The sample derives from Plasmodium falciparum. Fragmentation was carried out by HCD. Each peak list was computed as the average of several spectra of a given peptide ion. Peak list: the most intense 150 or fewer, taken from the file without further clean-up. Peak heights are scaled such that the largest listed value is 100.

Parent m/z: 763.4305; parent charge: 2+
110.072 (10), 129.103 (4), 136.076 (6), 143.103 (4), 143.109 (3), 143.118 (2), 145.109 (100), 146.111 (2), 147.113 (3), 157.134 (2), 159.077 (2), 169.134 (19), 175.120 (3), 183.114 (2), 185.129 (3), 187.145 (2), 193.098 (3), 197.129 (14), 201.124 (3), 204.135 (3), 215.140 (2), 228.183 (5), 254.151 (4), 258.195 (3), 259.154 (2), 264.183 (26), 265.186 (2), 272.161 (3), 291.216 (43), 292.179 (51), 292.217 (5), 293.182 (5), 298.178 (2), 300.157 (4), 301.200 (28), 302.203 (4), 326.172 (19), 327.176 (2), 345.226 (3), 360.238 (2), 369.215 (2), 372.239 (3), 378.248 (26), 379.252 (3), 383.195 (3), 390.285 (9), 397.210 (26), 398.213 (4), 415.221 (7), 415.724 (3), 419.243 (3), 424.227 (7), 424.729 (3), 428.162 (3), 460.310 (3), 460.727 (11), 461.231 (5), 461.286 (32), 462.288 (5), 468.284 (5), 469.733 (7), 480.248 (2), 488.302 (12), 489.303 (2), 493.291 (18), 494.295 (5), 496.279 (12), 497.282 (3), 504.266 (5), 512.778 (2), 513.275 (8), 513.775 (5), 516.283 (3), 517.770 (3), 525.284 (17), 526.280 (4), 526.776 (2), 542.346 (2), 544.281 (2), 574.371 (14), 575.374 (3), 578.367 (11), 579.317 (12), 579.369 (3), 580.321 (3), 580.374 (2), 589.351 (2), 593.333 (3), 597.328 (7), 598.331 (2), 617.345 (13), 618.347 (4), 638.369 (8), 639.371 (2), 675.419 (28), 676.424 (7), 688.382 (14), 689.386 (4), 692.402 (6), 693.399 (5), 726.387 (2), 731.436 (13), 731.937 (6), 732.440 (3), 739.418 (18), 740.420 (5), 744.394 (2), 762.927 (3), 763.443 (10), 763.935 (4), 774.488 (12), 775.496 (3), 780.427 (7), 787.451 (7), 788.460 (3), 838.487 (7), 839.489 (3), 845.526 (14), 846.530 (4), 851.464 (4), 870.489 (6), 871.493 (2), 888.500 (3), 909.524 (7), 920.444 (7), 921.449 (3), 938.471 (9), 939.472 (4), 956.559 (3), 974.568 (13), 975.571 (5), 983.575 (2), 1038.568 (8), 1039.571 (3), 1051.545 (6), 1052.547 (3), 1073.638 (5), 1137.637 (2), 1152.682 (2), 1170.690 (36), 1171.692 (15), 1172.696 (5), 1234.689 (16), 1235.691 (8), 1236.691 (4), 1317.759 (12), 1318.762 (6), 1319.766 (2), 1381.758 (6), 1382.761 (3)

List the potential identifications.
(+144.10)-FPVEAVTIM(+15.99)SK(+144.10)
Certainty: 99%

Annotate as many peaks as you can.
cleaved tag 145.109
cleaved tag iso1 146.111
internal-AVT-H2O 254.151
a1 264.183
a1 iso1 265.186
internal-AVT 272.161
y1 291.216
b1 292.179
y1 iso1 292.217
b1 iso1 293.182
internal-VEA 300.157
internal-PVE 326.172
internal-PVE iso1 327.176
y2-H2O 360.238
y2 378.248
y2 iso1 379.252
internal-PVEA 397.210
internal-PVEA iso1 398.213
a3 460.310
y3-CH4SO 461.286
y3-CH4SO iso1 462.288
b3 488.302
b3 iso1 489.303
internal-PVEAV 496.279
internal-PVEAV iso1 497.282
y3 525.284
y3 iso1 526.280
y4-CH4SO 574.371
y4-CH4SO iso1 575.374
a4 589.351
internal-PVEAVT 597.328
internal-PVEAVT iso1 598.331
b4 617.345
b4 iso1 618.347
y4 638.369
y4 iso1 639.371
y5-CH4SO 675.419
y5-CH4SO iso1 676.424
b5 688.382
b5 iso1 689.386
p-CH4SO 2+ 731.436
p-CH4SO 2+ iso1 731.937
p-CH4SO 2+ iso2 732.440
y5 739.418
y5 iso1 740.420
p 2+ 763.443
p 2+ iso1 763.935
y6-CH4SO 774.488
y6-CH4SO iso1 775.496
b6 787.451
b6 iso1 788.460
y6 838.487
y6 iso1 839.489
y7-CH4SO 845.526
y7-CH4SO iso1 846.530
b7-H2O 870.489
b7-H2O iso1 871.493
b7 888.500
y7 909.524
y8-CH4SO 974.568
y8-CH4SO iso1 975.571
b8-H2O 983.575
y8 1038.568
y8 iso1 1039.571
y9-CH4SO 1073.638
y9 1137.637
y10-CH4SO 1170.690
y10-CH4SO iso1 1171.692
y10-CH4SO iso2 1172.696
y10 1234.689
y10 iso1 1235.691
y10 iso2 1236.691

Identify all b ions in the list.
b1, b3, b4, b5, b6 and b7.

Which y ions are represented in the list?
y1, y2, y3, y4, y5, y6, y7, y8, y9 and y10.